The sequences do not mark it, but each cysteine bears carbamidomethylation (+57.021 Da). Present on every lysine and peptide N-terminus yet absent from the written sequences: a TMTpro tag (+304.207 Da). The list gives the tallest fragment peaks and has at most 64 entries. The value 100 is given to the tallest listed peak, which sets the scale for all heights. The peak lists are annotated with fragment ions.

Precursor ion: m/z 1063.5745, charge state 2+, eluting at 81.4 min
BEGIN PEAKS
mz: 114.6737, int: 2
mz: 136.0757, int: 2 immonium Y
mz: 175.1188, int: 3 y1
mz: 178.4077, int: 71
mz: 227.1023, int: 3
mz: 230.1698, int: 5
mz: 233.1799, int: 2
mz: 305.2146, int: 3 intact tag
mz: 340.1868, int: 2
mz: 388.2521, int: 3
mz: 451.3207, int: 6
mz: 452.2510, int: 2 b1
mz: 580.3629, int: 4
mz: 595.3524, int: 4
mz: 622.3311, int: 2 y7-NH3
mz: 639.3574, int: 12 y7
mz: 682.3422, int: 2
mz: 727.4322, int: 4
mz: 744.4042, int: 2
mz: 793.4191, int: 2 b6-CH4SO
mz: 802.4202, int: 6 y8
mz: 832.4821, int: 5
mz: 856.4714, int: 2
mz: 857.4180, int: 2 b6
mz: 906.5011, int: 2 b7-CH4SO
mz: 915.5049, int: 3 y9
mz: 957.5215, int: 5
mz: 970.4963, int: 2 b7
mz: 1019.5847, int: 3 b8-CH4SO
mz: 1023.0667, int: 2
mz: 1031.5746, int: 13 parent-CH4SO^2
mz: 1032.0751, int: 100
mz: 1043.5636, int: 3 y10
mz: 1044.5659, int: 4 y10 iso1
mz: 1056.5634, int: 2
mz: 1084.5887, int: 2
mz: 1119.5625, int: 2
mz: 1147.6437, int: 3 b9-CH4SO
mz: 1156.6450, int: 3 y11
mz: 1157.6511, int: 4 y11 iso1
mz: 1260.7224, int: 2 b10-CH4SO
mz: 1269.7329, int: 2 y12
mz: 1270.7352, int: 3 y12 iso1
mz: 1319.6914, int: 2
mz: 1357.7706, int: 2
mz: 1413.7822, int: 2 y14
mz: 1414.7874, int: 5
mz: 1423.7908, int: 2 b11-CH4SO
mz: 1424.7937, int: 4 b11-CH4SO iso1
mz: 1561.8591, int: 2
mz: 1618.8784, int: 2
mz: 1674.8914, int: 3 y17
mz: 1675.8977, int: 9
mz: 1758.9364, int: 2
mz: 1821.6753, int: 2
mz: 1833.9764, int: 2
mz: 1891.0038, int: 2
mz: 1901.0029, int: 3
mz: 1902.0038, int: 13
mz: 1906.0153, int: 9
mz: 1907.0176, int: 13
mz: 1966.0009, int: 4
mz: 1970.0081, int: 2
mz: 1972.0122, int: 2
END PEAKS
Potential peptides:
1. M[+15.9949]GGFGSIIQLYPGGGPVR: 0.90
Modifications: oxidation on M1; Molecular formula: C90[13C]7H153N23[15N]2O26S; Monoisotopic mass: 2125.1315 Da; Error: +1.4 ppm; Backbone bonds with an ion: 9 of 17; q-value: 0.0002; Measured neutral mass: 2125.134 Da; Order not fixed by the main ion series: G2-F4, G5-S6, P12-V17

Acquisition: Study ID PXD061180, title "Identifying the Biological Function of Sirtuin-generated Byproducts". The origin of the sample is Homo sapiens. Experimental condition: strain: HCT116; material: cell lysate; extract: soluble fraction after 48-58 °C heat gradient; multiplexed treatments: water control, O-acetyl-ADP-ribose, ADP-ribose, nicotinamide, NAD, AMP (1 mM each). Protease used: trypsin. The instrument was Orbitrap Fusion Lumos, and the fragmentation method was HCD.